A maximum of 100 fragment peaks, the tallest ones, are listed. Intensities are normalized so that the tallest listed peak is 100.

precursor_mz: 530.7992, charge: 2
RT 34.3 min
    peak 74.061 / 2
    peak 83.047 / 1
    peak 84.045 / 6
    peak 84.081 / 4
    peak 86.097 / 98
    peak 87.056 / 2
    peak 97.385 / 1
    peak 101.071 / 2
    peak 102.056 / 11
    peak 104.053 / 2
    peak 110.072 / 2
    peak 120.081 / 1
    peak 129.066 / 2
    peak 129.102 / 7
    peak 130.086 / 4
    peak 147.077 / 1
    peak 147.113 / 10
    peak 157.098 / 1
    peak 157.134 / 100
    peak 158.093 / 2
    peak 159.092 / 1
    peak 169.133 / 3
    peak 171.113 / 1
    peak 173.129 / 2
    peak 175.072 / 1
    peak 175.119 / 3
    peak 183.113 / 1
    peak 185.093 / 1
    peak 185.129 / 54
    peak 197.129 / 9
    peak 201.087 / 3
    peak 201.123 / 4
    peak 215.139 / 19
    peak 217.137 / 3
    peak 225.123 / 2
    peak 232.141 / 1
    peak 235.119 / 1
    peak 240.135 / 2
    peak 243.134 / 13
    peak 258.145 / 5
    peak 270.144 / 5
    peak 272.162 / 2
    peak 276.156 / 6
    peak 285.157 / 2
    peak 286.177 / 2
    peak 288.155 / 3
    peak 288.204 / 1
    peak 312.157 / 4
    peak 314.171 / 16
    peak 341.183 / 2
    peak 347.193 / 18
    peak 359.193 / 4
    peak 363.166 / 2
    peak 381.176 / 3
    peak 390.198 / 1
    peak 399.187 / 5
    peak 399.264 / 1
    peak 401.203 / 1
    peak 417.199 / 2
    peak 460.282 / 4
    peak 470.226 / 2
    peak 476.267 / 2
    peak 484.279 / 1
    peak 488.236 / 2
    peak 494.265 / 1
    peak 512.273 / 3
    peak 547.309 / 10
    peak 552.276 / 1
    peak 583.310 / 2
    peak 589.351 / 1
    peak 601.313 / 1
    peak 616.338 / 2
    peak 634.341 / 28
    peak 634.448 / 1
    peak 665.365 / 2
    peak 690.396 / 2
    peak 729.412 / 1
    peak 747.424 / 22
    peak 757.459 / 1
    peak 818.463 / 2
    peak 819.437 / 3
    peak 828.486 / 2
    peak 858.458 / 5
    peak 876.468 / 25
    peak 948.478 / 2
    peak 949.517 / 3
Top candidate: ALEISSIAEK
Match confidence: 99%
Precursor mass error: +2.5 ppm
Explained intensity: 83%
Cleavages seen: 8 of 9
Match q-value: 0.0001
Observed mass: 1059.584 Da
Order not shown by the fragments: A1-L2
Labelled peaks:
m/z 84.045: Imm-E-H2O
m/z 84.081: Imm-K-NH3
m/z 86.097: Imm-L/I
m/z 102.056: Imm-E
m/z 129.102: y1-H2O
m/z 130.086: y1-NH3
m/z 147.077: internal SS-CO
m/z 147.113: y1
m/z 157.134: a2
m/z 173.129: internal IS-CO
m/z 175.072: internal SS
m/z 183.113: internal IS-H2O
m/z 185.129: b2
m/z 201.087: internal AE
m/z 201.123: internal IS
m/z 215.139: internal LE-CO
m/z 225.123: internal LE-H2O
m/z 243.134: internal LE
m/z 258.145: y2-H2O
m/z 270.144: internal ISS-H2O
m/z 272.162: internal SIA
m/z 276.156: y2
m/z 286.177: a3
m/z 288.155: internal ISS
m/z 314.171: b3
m/z 347.193: y3
m/z 359.193: internal SSIA
m/z 401.203: internal SIAE
m/z 417.199: internal EISS
m/z 547.309: y5
m/z 583.310: b6-H2O
m/z 601.313: b6
m/z 634.341: y6
m/z 729.412: y7-H2O
m/z 747.424: y7
m/z 858.458: y8-H2O
m/z 876.468: y8

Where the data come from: The protein sample was treated with trypsin for digestion. Fragmentation method: HCD.